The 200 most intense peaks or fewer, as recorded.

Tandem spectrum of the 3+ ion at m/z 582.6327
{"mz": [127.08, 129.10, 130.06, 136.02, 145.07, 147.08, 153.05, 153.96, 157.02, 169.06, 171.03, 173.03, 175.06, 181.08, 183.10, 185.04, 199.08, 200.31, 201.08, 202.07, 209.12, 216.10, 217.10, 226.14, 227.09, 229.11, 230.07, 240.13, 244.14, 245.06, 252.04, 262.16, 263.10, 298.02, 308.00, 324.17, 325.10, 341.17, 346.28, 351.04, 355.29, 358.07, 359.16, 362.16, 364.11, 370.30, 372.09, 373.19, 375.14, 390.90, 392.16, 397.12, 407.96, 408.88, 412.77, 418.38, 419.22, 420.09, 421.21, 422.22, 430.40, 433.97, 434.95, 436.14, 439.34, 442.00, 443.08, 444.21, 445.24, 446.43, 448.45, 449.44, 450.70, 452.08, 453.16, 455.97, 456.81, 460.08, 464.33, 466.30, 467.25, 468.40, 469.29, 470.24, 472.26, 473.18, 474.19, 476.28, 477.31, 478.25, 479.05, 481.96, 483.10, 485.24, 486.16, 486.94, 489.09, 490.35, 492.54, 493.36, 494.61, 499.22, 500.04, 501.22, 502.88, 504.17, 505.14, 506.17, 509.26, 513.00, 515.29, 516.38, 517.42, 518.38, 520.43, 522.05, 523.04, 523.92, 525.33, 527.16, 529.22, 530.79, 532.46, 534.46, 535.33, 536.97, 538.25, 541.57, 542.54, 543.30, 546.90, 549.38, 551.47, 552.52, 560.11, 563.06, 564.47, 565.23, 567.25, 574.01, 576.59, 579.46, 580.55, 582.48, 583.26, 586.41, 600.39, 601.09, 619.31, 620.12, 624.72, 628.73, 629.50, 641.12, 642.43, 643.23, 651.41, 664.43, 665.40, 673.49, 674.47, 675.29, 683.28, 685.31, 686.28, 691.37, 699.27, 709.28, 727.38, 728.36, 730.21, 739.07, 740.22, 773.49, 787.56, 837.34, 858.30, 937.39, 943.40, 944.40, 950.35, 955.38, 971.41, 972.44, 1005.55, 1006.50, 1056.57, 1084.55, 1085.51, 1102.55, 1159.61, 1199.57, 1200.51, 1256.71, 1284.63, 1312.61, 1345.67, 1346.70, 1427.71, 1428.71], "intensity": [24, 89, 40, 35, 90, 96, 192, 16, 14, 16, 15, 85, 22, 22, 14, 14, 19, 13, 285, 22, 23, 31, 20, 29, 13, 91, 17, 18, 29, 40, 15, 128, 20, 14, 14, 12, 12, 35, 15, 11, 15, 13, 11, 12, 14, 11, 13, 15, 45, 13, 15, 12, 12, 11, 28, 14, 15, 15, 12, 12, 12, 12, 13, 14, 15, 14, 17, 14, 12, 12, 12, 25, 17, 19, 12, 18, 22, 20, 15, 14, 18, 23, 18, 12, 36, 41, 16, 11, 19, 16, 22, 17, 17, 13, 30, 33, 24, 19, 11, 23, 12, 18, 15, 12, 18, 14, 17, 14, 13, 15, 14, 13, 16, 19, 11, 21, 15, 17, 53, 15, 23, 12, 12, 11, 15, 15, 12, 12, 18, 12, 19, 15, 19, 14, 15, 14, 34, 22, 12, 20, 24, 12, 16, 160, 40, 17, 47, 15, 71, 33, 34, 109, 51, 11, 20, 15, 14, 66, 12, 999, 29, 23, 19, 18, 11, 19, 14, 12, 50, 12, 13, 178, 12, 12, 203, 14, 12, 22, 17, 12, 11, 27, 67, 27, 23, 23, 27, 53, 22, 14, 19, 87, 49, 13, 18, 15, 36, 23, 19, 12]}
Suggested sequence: ATPMPSRPSTTPFIDK
Chance of being right: 90%
Lower-ranked matches: [Acetyl]-MVQAGAEKDAQSISLR (5%)
Different peptides fit this precursor.
Monoisotopic mass: 1744.8818 Da; Matched intensity: 39%
Peak assignments under the best match: 673.49 = y(12)(2+) | 201.08 = b(4)(2+) | 787.56 = y(14)(2+) | 739.07 = y(13)(2+) | 262.16 = y(2) | 147.08 = y(1) | 145.07 = a(2) | 129.10 = y(1)-H2O | 173.03 = b(2) | 619.31 = y(5) | 375.14 = y(3) | 245.06 = y(2)-NH3 | 1345.67 = y(12) | 624.72 = y(11)(2+) | 564.47 = b(11)(2+) | 620.12 = y(5) M+1 | 244.14 = y(2)-H2O | 1346.70 = y(12) M+1 | 1005.55 = y(9)

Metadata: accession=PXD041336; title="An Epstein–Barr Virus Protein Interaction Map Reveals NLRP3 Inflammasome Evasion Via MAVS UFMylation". In terms of species, the sample is from Homo sapiens. P3HR-1 ZHT/RHT cells induced lytic (4HT, sodium butyrate, 24 h) plus doxycycline bait induction 15 h; NP40 lysis, anti-HA agarose IP, HA peptide elution, TCA precipitation, trypsin digestion, C18; nanoLC 75 cm column, Orbitrap Fusion Lumos DDA, HCD ion-trap MS2, label-free. Experimental condition: strain: P3HR-1 ZHT/RHT (Burkitt lymphoma B cell line, type II EBV); material: cells; genotype: doxycycline-inducible HA-tagged EBV ORF; treatment: lytic induction (4-hydroxytamoxifen 400 nM and sodium butyrate 500 µM) plus doxycycline 5 µg/ml bait induction; time: 24 h lytic induction, 15 h doxycycline; medium: RPMI-1640 with 10% FBS; extract: anti-HA affinity purification, HA peptide elution. Digestion: trypsin. Fragmentation by HCD; spectra measured on Orbitrap Fusion Lumos. Fragment masses are of low resolution, good to about 0.5 m/z.